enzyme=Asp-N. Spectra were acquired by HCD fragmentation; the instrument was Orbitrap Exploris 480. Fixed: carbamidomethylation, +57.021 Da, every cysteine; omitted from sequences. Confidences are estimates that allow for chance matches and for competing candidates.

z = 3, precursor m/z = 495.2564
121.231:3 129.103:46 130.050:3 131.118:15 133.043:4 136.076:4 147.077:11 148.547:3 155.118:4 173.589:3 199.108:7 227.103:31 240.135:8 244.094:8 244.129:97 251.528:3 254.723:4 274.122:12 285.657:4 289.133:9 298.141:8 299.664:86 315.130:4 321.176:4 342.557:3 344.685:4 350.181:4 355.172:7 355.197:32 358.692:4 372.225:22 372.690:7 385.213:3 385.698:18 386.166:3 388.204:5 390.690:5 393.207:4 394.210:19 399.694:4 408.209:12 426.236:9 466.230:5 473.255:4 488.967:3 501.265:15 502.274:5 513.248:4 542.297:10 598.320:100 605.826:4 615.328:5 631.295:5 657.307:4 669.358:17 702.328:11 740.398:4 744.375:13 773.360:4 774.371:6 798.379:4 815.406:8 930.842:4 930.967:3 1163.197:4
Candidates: {"LCKVNEAAPEKPQ": "99%"}
Mods: only the fixed ones; Molecular formula: C63H106N18O21S; Matched intensity: 69%; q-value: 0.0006; Termini: one end was not made by the enzyme; Order not shown by the fragments: L1-C2, K3-N5
Fragment matches: {"y1": 147.077, "y2": 244.129, "y3": 372.225, "y4": 501.265, "y5": 598.320, "y5^2+": 299.664, "y6": 669.358, "y7": 740.398, "y11^2+": 605.826, "b2": 274.122, "b5": 615.328, "b6": 744.375, "b6^2+": 372.690, "b7": 815.406, "b7^2+": 408.209, "y1-17": 130.050, "y2-17": 227.103, "y3-17": 355.197, "b7-17": 798.379, "b7-17^2+": 399.694, "internal AAP": 240.135, "internal NE": 244.094, "internal CK": 289.133, "internal APE": 298.141, "internal NEA": 315.130, "internal NEAA": 386.166, "internal CKV": 388.204, "internal APEK": 426.236, "immonium C(cam)": 133.043}